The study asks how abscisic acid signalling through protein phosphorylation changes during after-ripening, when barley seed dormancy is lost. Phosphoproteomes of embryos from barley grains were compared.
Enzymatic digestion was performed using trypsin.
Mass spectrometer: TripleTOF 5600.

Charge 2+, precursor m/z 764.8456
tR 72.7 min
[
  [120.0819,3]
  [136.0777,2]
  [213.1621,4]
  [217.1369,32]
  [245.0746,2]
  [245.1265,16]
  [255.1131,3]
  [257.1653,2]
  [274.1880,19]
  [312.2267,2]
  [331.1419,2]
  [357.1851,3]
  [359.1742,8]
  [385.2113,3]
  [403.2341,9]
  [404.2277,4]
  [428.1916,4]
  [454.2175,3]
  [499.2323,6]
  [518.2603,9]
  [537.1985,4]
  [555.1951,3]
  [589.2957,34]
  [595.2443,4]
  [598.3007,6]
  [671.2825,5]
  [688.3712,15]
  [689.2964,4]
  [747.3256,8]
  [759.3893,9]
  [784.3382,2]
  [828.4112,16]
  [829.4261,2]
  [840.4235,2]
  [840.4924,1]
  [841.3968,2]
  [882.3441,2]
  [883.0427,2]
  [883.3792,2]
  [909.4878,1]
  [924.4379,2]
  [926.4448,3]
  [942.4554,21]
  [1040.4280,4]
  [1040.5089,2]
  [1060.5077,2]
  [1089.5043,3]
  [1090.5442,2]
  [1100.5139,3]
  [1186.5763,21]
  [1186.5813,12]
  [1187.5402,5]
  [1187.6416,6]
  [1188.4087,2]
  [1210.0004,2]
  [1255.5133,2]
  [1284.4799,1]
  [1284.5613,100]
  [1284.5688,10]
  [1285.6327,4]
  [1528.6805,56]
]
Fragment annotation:
120.0819	immonium F
217.1369	a2
257.1653	y2-17
274.1880	y2
359.1742	internal PFN
518.2603	y4
589.2957	y5
688.3712	y6
759.3893	y7
828.4112	y8-98
942.4554	y9-98
1040.4280	y9
1186.5813	y11-98
1255.5133	b11
1284.5613	y11
1528.6805	precursor
Potential peptides:
1. MIPFNS(ph)AVAEDVR: 0.99
Monoisotopic mass: 1527.6793 Da | Mass error: -1.7 ppm | Bond coverage: 7 of 12 | Residues whose order the peaks leave open: M1-I2, P3-F4, N5-S6, E10-D11, V12-R13